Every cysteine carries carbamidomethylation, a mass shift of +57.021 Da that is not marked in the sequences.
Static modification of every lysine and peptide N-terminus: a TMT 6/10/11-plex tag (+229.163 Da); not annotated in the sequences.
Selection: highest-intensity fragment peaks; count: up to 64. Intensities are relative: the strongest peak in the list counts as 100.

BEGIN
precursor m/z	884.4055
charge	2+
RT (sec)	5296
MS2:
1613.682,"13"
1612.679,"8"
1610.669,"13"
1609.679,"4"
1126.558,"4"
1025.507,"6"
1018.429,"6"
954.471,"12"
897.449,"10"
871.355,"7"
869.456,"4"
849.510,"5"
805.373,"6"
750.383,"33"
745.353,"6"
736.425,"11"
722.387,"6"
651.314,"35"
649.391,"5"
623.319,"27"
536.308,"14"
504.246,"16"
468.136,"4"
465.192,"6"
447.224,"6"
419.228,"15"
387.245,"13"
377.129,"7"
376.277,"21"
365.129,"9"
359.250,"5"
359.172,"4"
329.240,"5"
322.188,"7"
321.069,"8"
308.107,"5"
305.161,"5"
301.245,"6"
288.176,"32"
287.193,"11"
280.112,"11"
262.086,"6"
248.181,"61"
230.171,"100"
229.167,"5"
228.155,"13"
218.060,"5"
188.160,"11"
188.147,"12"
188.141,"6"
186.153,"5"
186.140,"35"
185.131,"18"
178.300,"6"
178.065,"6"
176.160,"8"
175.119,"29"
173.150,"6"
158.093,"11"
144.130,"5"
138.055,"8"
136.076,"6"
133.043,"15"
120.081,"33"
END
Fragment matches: y1 +R 175.119; y2 +F 322.188; y7 871.355; y8 +F 1018.429; b1 +G 287.193; b2 +C 447.224; b3 +G 504.246; b4 +F 651.314; b5 +V 750.383; b6 +F 897.449; b7 +G 954.471; b8 +A 1025.507; b9 +T 1126.558; y1-17 158.093; y2-17 305.161; y3-17 465.192; a2 419.228; a4 623.319; a5 722.387; a6 869.456; int. CGF 365.129; int. CCF 468.136; imm F 120.081; imm C(cam) 133.043; whole tag 230.171
Likeliest peptide: GCGFVFGATCCFR
Estimated confidence: 0.99
Modified residues: only the fixed ones
Formula: C74[13C]4H115N20[15N]O20S3
Error: +4.0 ppm
Cleavages seen: 11 of 12
Protein's organism: Mus musculus
Neutral mass: 1766.796 Da
Order taken from the database: none

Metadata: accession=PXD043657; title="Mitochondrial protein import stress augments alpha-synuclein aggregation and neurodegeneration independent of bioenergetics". The sample comes from Mus musculus. Recorded for this sample: material: spinal cord, Triton X-100 insoluble fraction; extract: 0.5% Triton X-100 insoluble fraction. The proteins had been digested by trypsin. Which instrument? Orbitrap Fusion Lumos.